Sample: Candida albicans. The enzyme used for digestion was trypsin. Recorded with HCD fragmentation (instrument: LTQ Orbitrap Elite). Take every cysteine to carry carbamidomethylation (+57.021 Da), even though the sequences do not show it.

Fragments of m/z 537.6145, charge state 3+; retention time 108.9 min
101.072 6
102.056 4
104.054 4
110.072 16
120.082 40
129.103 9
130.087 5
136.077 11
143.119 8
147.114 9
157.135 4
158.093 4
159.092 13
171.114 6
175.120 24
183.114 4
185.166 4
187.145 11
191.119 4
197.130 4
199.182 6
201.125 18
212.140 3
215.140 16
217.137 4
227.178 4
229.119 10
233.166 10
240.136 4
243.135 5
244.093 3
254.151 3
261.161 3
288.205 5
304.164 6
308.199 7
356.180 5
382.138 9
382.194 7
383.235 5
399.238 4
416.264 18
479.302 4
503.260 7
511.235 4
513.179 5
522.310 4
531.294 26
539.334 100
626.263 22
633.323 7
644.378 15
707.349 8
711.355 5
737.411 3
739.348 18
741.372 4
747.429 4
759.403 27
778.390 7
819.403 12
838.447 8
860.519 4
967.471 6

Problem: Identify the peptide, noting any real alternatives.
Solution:
#1 LMHEDILDLDQLR	high, 99%

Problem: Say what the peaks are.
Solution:
m/z 175.12: y1
m/z 288.21: y2
m/z 416.26: y3
m/z 531.29: y4
m/z 644.38: y5
m/z 759.40: y6
m/z 382.19: b3
m/z 511.24: b4
m/z 626.26: b5
m/z 739.35: b6
m/z 967.47: b8
m/z 158.09: y1-NH3
m/z 399.24: y3-NH3
m/z 217.14: a2
m/z 711.36: a6
m/z 382.14: HED internal
m/z 513.18: MHED internal
m/z 101.07: Q immonium
m/z 102.06: E immonium
m/z 104.05: M immonium
m/z 110.07: H immonium

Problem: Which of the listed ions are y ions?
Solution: y1, y2, y3, y4, y5 and y6.